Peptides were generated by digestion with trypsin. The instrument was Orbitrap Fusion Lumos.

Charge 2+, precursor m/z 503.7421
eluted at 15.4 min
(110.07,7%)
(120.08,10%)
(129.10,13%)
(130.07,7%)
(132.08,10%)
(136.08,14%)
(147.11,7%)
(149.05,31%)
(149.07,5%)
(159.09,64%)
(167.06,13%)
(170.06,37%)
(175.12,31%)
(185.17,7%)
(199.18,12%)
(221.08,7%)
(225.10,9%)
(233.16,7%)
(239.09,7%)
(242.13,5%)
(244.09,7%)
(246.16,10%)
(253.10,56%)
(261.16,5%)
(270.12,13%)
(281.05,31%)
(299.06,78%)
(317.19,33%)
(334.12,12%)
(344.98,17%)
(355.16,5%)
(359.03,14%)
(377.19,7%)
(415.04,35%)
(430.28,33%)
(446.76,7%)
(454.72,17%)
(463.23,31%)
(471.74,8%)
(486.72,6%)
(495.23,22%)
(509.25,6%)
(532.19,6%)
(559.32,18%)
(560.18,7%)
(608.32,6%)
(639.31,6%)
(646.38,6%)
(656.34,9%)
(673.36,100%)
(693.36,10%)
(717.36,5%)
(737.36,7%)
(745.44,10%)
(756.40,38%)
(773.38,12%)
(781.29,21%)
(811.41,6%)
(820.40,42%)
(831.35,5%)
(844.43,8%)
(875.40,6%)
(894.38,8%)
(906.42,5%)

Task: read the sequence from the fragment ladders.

The precursor appears at m/z 503.7421 with charge 2+; its neutral mass is 1005.470 Da.

y series read C-terminus first; origin at water plus a proton (19.018):
y1 175.12: +156.10 = R
y2 246.16: +71.04 = A
y3 317.19: +71.03 = A
y4 430.28: +113.09 = L/I
y5 559.32: +129.04 = E
y6 673.36: +114.04 = N
y7 820.40: +147.04 = M(+15.99)
Mass difference, last y ion to MH+: 186.08 = W

The peptide comes out as WM(+15.99)NEIAAR, calculated mass 1005.470 Da. The steps do not tell L from I, so the letters chosen there are not shown by the ladders.

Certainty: 99%
Explained peaks: 159.09 [imm(W)], 175.12 [y1], 246.16 [y2], 270.12 [b2-CH4SO], 317.19 [y3], 334.12 [b2], 430.28 [y4], 471.74 [parent-CH4SO++], 495.23 [parent-NH3++], 559.32 [y5], 560.18 [b4-NH3], 656.34 [y6-NH3], 673.36 [y6], 756.40 [y7-CH4SO], 820.40 [y7]